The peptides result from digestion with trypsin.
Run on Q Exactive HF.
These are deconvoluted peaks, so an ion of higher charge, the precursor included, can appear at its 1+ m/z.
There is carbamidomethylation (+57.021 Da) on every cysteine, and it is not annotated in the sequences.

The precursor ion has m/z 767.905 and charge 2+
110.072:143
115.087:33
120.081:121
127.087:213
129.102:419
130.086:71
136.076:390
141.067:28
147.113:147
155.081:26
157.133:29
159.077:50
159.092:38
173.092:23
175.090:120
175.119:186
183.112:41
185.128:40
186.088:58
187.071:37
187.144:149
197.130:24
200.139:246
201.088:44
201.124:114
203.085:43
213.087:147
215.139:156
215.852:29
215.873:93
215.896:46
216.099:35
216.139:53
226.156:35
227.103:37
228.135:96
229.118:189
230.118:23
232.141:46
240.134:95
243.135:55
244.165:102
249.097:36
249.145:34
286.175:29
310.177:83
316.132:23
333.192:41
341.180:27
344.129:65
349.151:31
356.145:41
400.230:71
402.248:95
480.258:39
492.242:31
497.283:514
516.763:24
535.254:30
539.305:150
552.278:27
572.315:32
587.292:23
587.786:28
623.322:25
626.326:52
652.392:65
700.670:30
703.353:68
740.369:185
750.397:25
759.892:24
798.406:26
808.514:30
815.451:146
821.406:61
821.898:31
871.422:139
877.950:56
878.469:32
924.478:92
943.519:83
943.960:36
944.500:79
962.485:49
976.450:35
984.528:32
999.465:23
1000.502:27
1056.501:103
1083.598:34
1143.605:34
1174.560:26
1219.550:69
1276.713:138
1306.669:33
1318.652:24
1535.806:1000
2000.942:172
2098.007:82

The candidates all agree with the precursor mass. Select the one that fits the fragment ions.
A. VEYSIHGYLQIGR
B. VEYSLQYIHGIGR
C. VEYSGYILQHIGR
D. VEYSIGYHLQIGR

(B)
Looking at matched b and y ions, we get 7 for A, 10 for B, 6 for C and 7 for D.

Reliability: very strong
Identified fragments: 110.072 [Imm-H], 136.076 [Imm-Y], 175.119 [y(1)], 201.124 [a(2)], 229.118 [b(2)], 232.141 [y(2)], 402.248 [y(4)], 539.305 [y(5)], 572.315 [y(10)²⁺], 587.292 [b(10)-NH3²⁺], 652.392 [y(6)], 815.451 [y(7)], 943.519 [y(8)], 1306.669 [y(11)]